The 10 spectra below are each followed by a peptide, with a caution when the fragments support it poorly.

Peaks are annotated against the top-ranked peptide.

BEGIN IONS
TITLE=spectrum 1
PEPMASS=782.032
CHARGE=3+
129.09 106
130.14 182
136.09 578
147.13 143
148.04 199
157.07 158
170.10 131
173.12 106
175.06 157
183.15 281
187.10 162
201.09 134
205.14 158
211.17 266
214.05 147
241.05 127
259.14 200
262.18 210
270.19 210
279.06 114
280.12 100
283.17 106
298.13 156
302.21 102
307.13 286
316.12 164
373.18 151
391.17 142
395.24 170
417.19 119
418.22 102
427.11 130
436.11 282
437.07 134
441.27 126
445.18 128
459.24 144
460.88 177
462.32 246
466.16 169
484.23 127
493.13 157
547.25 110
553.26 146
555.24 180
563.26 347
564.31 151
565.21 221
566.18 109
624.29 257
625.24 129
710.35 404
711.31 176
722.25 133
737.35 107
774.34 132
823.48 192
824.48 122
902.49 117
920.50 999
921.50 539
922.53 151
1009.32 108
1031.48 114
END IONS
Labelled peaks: y1 +K at 147.13, y2 +D at 262.18, y3 +E at 391.17, y4 +A at 462.32, y5 +T at 563.26, y6 +F at 710.35, y7 +L at 823.48, y8 +P at 920.50, b2 +SS at 175.06, y1-18 at 129.09, y1-17 at 130.14, y3-18 at 373.18, y4-17 at 445.18, y8-18 at 902.49, b2-18 at 157.07, b3-18 at 270.19, y5 isotope at 564.31, y6 isotope at 711.31, y7 isotope at 824.48, y8 isotope at 921.50
Leading candidate: SSLPS(+79.97)PMSAALSSQPLFTAEDK
Match confidence: weak
Not ruled out: SSLPSPMS(+79.97)AALSSQPLFTAEDK (very weak); SSLPSPMSAALS(+79.97)SQPLFTAEDK (very weak); SS(+79.97)LPSPMSAALSSQPLFTAEDK (very weak)
Localization is not certain.

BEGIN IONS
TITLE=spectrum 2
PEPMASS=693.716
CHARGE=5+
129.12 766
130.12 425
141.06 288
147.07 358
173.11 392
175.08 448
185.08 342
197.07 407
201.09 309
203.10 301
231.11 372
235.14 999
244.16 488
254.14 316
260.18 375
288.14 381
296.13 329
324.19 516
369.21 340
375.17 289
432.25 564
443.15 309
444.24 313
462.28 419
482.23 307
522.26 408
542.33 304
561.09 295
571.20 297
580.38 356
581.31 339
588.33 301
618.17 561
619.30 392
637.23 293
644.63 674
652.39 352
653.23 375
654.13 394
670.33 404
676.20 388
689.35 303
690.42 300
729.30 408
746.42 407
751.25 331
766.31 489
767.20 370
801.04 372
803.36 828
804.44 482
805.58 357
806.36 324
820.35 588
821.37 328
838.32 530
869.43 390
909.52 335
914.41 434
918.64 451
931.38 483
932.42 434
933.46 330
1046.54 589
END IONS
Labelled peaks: no ion series assigned
Leading candidate: unidentified

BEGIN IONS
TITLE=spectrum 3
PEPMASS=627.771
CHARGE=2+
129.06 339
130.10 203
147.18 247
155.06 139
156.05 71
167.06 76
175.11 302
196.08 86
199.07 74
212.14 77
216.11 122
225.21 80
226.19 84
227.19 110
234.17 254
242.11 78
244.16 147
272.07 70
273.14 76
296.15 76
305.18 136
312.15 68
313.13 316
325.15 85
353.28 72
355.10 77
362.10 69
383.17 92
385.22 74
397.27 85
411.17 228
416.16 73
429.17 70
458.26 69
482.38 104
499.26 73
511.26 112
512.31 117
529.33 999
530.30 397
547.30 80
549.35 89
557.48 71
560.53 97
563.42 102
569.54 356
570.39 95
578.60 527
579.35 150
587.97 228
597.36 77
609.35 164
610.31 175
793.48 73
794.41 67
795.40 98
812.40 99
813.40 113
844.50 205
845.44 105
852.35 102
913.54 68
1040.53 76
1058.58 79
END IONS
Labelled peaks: y1 +K at 147.18, y2 +S at 234.17, y3 +A at 305.18, y5 +EE at 563.42, y8 +PPS at 844.50, b2 +SR at 244.16, b3 +S(+79.97) at 411.17, b9^2 at 511.26, y1-18 at 129.06, y4-18 at 416.16, y5-18^2 at 273.14, y9-98 at 913.54, b2-18 at 226.19, b2-17 at 227.19, b3-98 at 313.13, b8-98 at 852.35, a3 at 383.17, a2 or y2-18 at 216.11, prec-98^2 at 578.60, y8 isotope at 845.44
Leading candidate: SRS(+79.97)PPSEEASK
Match confidence: very strong
Not ruled out: none close

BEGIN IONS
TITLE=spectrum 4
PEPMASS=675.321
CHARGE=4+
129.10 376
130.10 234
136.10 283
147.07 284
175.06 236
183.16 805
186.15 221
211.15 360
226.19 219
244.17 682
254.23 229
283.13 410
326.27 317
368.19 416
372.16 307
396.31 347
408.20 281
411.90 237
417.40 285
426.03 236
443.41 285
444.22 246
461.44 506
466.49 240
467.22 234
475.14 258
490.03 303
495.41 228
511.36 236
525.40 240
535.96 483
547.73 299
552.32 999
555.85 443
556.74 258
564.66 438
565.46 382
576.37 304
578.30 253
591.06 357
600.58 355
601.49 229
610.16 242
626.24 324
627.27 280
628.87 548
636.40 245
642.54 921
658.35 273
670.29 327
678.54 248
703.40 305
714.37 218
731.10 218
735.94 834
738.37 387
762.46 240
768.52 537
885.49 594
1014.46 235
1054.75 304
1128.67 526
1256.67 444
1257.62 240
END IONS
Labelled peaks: y1 +K at 147.07, y2 +P at 244.17, y3 +K at 372.16, y7 at 738.37, y8 +F at 885.49, y8^2 at 443.41, y9 +E at 1014.46, y11 +GG at 1128.67, y13 +GA at 1256.67, y13^2 at 628.87, y14^2 +V at 678.54, y23^3 at 768.52, b3 +GGA at 186.15, b4 +P at 283.13, b5 +L at 396.31, y1-18 at 129.10, y2-18 at 226.19, b11-98^2 at 466.49, y22-98^2 or y21^2 at 1054.75, y13 isotope at 1257.62
Leading candidate: GGAPLPPSGS(+79.97)KDQAVGAGGEFGGHDKPK
Match confidence: weak
Not ruled out: GGAPLPPS(+79.97)GSKDQAVGAGGEFGGHDKPK (weak)
Localization is not certain.

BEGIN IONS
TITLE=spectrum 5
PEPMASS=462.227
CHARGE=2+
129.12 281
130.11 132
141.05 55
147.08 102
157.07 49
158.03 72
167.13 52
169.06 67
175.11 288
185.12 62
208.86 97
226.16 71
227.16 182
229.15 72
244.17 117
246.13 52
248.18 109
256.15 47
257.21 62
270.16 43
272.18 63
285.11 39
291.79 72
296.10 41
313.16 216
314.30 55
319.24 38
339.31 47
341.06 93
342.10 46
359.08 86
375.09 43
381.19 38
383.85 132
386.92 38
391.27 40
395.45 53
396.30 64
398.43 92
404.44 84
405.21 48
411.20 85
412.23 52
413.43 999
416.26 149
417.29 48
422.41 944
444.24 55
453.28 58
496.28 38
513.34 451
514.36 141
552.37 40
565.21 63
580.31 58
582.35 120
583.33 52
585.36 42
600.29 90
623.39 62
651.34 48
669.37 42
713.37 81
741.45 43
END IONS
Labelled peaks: y1 +R at 175.11, y2 +A at 246.13, y4 +GL at 416.26, y4^2 at 208.86, y5 +P at 513.34, b2 +SR at 244.17, b3 +S(+79.97) at 411.20, b5 +PG at 565.21, y1-18 at 157.07, y2-17 at 229.15, y5-17 at 496.28, y6-98 at 582.35, b2-18 at 226.16, b2-17 at 227.16, b3-98 at 313.16, b6-98 at 580.31, b7-98 at 651.34, prec-98^2 at 413.43, y4 isotope at 417.29, y5 isotope at 514.36, y6-98 isotope at 583.33
Leading candidate: SRS(+79.97)PGLAR
Match confidence: very strong
Not ruled out: none close

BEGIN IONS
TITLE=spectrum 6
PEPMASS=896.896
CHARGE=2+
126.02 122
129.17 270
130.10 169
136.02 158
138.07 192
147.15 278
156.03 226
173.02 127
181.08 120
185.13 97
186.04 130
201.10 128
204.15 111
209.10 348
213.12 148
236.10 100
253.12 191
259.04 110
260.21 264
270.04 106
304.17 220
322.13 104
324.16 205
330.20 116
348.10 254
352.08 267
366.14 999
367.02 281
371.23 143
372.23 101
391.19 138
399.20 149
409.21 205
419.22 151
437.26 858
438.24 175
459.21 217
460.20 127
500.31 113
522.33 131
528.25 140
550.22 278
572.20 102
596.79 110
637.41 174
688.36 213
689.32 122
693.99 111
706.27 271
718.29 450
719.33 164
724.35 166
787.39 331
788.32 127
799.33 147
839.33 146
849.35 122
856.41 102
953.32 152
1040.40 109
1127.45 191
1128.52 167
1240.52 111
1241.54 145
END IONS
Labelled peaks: y1 +K at 147.15, y2 +I at 260.21, y6 at 718.29, b3 +LDH at 366.14, b4 +A at 437.26, b5 +L at 550.22, b6 +S at 637.41, b7 +S at 724.35, y1-18 at 129.17, y3-18 at 371.23, y4-18 at 500.31, y7-98 at 787.39, b3-18 at 348.10, b4-18 at 419.22, b7-18 at 706.27, a2 at 201.10, a4 at 409.21, a5 at 522.33, b3 isotope at 367.02, b4 isotope at 438.24, y6 isotope at 719.33, y7-98 isotope at 788.32
Leading candidate: LDHALSSPSS(+79.97)PCEEIK
Match confidence: moderate
Not ruled out: LDHALSSPS(+79.97)SPCEEIK (very weak); LDHALSS(+79.97)PSSPCEEIK (very weak)
Localization is not certain.

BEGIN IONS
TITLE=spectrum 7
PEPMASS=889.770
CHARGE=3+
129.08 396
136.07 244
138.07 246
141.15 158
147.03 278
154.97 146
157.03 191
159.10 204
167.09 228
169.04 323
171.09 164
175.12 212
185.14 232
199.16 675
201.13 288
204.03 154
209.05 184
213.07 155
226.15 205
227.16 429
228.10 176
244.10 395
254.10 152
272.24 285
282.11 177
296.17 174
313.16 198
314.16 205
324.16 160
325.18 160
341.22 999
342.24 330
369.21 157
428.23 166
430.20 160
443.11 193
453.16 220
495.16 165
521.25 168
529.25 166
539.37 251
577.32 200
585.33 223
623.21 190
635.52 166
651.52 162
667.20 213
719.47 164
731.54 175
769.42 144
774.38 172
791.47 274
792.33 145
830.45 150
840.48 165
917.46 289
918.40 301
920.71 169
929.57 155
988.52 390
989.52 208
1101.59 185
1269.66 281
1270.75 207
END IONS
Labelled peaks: y1 +K at 147.03, y2 +P at 244.10, y3 +P at 341.22, y3^2 at 171.09, y5 +PT at 539.37, y7 +YK at 830.45, y8 +S at 917.46, y9 +A at 988.52, y10 +L at 1101.59, y12 +PA at 1269.66, y12^2 at 635.52, y13^3 +S at 453.16, b2 +LL at 227.16, b3 +S at 314.16, b18^2 at 840.48, y1-18 at 129.08, y2-18 at 226.15, y3-17 at 324.16, y5-18 at 521.25, b2-18 at 209.05, b3-18 at 296.17, a2 at 199.16, y16^2 or b18-98^2 at 791.47, imm. Y at 136.07, y9 isotope at 989.52, y12 isotope at 1270.75
Leading candidate: LLSSSGTSDAS(+79.97)PAGSPALASYKPTPPK
Match confidence: very weak
Not ruled out: LLSSSGTSDASPAGS(+79.97)PALASYKPTPPK (very weak); LLSSSGT(+79.97)SDASPAGSPALASYKPTPPK (very weak); LLSSS(+79.97)GTSDASPAGSPALASYKPTPPK (very weak)
Localization is not certain.

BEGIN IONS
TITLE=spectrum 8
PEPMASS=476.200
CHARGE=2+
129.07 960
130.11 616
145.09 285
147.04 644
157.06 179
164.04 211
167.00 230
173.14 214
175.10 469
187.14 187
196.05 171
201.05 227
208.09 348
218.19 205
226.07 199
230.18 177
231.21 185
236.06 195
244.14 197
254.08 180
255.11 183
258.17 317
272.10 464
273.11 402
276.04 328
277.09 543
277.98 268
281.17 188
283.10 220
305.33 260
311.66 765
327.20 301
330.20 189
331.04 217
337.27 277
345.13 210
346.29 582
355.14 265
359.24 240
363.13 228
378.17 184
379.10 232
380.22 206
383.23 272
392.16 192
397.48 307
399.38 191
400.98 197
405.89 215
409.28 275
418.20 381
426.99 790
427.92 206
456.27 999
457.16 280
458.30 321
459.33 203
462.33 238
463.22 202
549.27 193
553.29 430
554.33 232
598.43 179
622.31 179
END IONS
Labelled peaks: y1 +R at 175.10, y2 +P at 272.10, y3 +S at 359.24, y4 +P at 456.27, y5 +P at 553.29, y5^2 at 277.09, b2 +SG at 145.09, y1-18 at 157.06, y2-17 at 255.11, y6-98 at 622.31, y6-98^2 at 311.66, prec-98^2 at 426.99, y4 isotope at 457.16
Leading candidate: SGSS(+79.97)PPSPR
Match confidence: strong
Not ruled out: SGS(+79.97)SPPSPR (very weak)
Localization is not certain.

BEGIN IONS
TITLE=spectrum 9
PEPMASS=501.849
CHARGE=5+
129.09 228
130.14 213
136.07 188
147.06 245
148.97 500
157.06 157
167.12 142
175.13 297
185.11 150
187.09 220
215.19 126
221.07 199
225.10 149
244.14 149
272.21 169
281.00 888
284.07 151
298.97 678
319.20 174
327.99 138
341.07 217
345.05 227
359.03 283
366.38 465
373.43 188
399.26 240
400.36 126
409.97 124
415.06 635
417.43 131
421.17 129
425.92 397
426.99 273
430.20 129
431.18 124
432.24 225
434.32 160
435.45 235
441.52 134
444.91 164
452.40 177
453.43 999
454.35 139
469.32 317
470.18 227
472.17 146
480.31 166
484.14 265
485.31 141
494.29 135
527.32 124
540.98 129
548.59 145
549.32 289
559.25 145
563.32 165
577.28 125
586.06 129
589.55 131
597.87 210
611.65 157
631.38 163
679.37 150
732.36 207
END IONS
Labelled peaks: y1 +R at 175.13, y3 +GS at 319.20, y4 +I at 432.24, y6 +QA at 631.38, y7 +T at 732.36, b2 +DR at 272.21, b4-98 at 469.32, b6-98 at 679.37, a2 or y2-18 at 244.14
Leading candidate: DRQS(+79.97)PLHGNHITISHTQAIGSR
Match confidence: very strong
Not ruled out: none close

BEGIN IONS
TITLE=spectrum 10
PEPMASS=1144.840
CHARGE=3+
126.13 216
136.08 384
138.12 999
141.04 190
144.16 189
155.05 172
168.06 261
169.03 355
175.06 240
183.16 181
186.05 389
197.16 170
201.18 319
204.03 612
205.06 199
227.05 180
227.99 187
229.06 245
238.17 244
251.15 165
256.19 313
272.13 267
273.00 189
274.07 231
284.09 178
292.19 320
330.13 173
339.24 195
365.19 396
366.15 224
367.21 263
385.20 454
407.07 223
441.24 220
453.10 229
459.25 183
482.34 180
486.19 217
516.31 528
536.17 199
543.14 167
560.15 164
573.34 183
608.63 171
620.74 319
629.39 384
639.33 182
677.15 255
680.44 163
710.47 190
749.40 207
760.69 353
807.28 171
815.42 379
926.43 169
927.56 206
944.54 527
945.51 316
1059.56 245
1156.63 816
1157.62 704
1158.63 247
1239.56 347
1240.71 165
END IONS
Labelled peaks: no ion series assigned
Leading candidate: unknown

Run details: Derived from Mus musculus. Spectra were acquired on Orbitrap Fusion Lumos. The fragment scans are low resolution (about ±0.5 m/z).